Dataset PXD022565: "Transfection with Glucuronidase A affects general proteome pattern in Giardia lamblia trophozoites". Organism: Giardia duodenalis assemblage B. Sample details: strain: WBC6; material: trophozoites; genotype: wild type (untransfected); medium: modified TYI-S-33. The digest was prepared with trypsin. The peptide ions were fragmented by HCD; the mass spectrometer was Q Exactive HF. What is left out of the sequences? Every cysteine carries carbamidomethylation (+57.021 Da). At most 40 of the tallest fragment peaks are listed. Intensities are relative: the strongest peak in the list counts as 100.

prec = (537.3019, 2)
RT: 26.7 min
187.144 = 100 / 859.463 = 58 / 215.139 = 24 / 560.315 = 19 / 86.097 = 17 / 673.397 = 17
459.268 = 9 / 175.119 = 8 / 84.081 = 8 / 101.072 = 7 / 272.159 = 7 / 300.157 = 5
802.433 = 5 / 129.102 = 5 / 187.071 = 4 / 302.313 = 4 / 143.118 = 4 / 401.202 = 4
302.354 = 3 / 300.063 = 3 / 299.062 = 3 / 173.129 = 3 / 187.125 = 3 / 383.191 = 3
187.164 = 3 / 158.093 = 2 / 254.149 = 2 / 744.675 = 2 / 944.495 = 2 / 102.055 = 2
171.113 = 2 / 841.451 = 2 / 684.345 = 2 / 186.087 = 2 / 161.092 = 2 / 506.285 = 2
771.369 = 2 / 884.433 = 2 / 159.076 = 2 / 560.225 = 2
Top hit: TLGELTGQVR, 99%
Mods: none
Formula: C45H80N14O16
Theoretical neutral mass: 1072.5877 Da
Mass error: +1.5 ppm
Explained intensity: 86%
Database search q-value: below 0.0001
Precursor neutral mass: 1072.589 Da
Residues the ladder does not order: T1-L2, G7-V9
Fragment matches: 86.097 imm(L/I) | 101.072 imm(Q) | 102.055 imm(E) | 143.118 internal LG-CO | 158.093 y1-NH3+ | 159.076 internal TG | 171.113 internal LG | 175.119 y1+ | 186.087 internal GQ | 187.071 internal GE | 187.144 a2+ | 215.139 b2+ | 254.149 b3-H2O+ | 272.159 b3+ | 300.157 internal LGE | 383.191 b4-H2O+ | 401.202 b4+ | 459.268 y4+ | 560.315 y5+ | 673.397 y6+ | 802.433 y7+ | 841.451 y8-H2O+ | 859.463 y8+